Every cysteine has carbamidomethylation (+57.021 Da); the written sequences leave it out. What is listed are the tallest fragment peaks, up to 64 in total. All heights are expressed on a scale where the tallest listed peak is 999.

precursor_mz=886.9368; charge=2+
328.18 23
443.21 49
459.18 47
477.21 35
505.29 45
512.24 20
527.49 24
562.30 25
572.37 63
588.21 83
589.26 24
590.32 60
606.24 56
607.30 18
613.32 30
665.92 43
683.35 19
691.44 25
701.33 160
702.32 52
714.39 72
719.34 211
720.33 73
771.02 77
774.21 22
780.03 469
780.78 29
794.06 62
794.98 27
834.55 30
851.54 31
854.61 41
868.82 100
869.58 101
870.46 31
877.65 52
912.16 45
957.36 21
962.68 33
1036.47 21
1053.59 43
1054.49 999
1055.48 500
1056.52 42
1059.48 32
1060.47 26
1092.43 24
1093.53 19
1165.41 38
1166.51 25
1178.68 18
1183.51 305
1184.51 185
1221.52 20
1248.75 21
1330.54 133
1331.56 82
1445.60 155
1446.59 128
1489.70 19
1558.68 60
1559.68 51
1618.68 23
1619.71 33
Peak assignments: y4+ (512.24) | y5+ +T (613.32) | y6+ +T (714.39) | y8+ +NE (957.36) | y9+ +P (1054.49) | y10+ +E (1183.51) | y11+ +F (1330.54) | y11++ (665.92) | y12+ +D (1445.60) | y13+ +I (1558.68) | y13++ (780.03) | b3+ +TII (328.18) | b4+ +D (443.21) | b5+ +F (590.32) | b6+ +E (719.34) | b9+ +PNE (1059.48) | b13+ (1489.70) | b14+ +E (1618.68) | y9-H2O+ (1036.47) | y10-H2O+ (1165.41) | b5-H2O+ (572.37) | b6-H2O+ (701.33) | a5+ (562.30) | a6+ (691.44) | b6+ isotope (720.33) | y9+ isotope (1055.48) | b9+ isotope (1060.47) | y10+ isotope (1184.51) | y11+ isotope (1331.56) | y12+ isotope (1446.59) | y13+ isotope (1559.68)
Putative peptide: TIIDFEPNETTDLEK[Label:13C(6)15N(2)]
Assignment confidence: firm
Next best: nothing close
Modified residues: a heavy SILAC label on K15
Chemical formula: C71[13C]6H121N15[15N]2O30
Calculated monoisotopic mass: 1771.8607 Da
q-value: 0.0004
Organism: Homo sapiens
Stretches of unproven order: T1-I2, N8-E9, D12-L13

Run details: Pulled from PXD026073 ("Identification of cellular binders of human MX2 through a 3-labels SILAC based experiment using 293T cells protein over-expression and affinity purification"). The sample derives from Homo sapiens. Sample details: strain: 293T; material: cell lysate; extract: streptavidin affinity purification. For digestion, trypsin was used. Acquisition instrument: LTQ Orbitrap Velos. Fragment tolerance: 0.5 m/z.